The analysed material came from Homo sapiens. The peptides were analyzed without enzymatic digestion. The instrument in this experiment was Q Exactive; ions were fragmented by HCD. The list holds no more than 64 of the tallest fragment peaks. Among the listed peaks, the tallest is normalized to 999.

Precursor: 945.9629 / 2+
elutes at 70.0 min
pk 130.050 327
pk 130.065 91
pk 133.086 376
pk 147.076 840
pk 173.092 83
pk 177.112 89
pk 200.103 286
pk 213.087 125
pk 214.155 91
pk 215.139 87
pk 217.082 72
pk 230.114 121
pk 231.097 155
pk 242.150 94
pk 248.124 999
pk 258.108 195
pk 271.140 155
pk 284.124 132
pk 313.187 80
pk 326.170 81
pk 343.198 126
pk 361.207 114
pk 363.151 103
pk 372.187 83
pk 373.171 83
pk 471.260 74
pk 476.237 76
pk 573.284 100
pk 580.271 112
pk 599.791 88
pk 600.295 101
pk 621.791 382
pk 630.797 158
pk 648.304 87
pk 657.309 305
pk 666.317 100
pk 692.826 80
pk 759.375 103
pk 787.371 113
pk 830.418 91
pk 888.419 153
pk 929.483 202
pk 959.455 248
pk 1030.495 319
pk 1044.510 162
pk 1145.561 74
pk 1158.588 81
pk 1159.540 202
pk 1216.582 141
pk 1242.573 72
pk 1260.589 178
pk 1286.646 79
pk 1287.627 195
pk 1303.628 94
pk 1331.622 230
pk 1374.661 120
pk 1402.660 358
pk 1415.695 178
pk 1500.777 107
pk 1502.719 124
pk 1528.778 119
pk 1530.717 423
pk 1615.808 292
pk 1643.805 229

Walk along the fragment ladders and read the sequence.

The precursor at m/z 945.9629, charge 2+, has a neutral mass of 1889.911 Da.

Starting from water plus a proton (19.018), the y series reads from the C-terminus:
y1 147.076: +128.058 = Q
y3 363.151: +216.075 = a gap, perhaps C + L/I, or D + T, or E + S
y4 476.237: +113.086 = L/I
MH+ exceeds the last y ion by 1414.68, corresponding to unidentified residues

b ions: N-terminus first, starting mass one proton (1.007):
b? 759.375: +758.368 = unidentified residues
b? 830.418: +71.043 = A
b? 929.483: +99.065 = V
b? 1044.510: +115.027 = D
b? 1145.561: +101.051 = T
b? 1287.627: +142.066 = a mass that would fit A + A
b? 1415.695: +128.068 = Q
b? 1528.778: +113.083 = L/I
b? 1615.808: +87.030 = S
MH+ minus water minus the last b ion: 257.10 = a gap, perhaps A + W, or E + Q

Between the cleavages of b 1615.808 and y 147.076, by the precursor mass: 129.04 = E

Partial sequence: [gap 758.368]AVDT[gap 142.066]QLSEQ. L = Leu or Ile.

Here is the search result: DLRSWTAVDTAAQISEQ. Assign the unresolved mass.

DLRSWT weighs 758.371, for the gap of 758.368.
AA weighs 142.074, for the gap of 142.066.
Calculated mass 1889.912 Da; observed 1889.911 Da.

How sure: 0.99
Peak annotations:
147.076	y1
1402.660	y13-NH3
130.050	y1-NH3
1615.808	b15
929.483	b8
258.108	y2-H2O
1287.627	b12
1415.695	b13
1044.510	b9
271.140	internal-AAQ
1528.778	b14
1500.777	a14
759.375	b6
363.151	y3
600.295	b11-NH3++
573.284	b10++
830.418	b7
599.791	b11-H2O++
372.187	internal-TAAQ
313.187	internal-AQI
476.237	y4
1145.561	b10